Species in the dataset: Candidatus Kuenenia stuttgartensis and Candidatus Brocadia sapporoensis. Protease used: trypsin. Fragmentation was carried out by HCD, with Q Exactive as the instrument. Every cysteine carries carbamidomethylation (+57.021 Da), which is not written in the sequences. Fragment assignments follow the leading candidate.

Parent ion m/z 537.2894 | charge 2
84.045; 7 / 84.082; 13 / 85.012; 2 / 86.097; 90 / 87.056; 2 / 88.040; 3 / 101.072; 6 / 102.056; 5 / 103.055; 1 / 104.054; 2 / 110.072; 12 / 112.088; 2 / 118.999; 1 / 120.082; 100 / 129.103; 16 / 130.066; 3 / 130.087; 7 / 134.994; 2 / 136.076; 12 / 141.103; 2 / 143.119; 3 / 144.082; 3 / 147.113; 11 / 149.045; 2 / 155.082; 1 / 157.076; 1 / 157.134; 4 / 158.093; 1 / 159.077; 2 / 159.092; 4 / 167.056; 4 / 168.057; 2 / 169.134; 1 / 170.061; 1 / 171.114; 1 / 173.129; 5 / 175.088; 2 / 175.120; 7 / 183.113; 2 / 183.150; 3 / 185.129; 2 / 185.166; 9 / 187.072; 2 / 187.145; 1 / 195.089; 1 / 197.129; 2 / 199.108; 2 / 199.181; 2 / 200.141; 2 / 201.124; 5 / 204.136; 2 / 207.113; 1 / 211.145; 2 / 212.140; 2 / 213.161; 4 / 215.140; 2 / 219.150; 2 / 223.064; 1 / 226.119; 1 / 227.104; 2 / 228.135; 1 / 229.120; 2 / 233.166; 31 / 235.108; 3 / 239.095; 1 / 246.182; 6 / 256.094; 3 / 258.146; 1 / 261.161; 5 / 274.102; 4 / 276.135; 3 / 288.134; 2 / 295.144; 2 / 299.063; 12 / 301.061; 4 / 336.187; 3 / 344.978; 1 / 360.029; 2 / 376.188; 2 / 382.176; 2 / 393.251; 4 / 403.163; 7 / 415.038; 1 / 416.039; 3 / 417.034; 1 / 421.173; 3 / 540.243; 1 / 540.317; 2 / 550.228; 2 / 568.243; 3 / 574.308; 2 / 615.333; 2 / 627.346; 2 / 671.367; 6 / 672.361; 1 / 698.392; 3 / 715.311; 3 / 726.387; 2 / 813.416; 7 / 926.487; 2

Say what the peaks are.
84.082 immonium K-NH3
86.097 immonium L/I
88.040 immonium D
120.082 immonium F
129.103 y1-H2O
130.087 y1-NH3
147.113 y1
159.077 AS internal
187.072 DA internal
201.124 LD-CO internal
207.113 SF-CO internal
229.120 LD internal
233.166 a2
235.108 SF internal
246.182 y2
256.094 DAS-H2O internal
261.161 b2
274.102 DAS internal
295.144 FF internal
376.188 b3
382.176 SFF internal
393.251 y3
421.173 DASF internal
540.317 y4
627.346 y5
698.392 y6
813.416 y7

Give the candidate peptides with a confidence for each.
FLDASFFVK - confident

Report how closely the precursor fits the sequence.
The deviation from the calculated m/z of 537.2869 is +4.6 ppm.

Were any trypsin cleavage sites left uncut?
Zero.

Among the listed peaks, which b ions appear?
b2 and b3.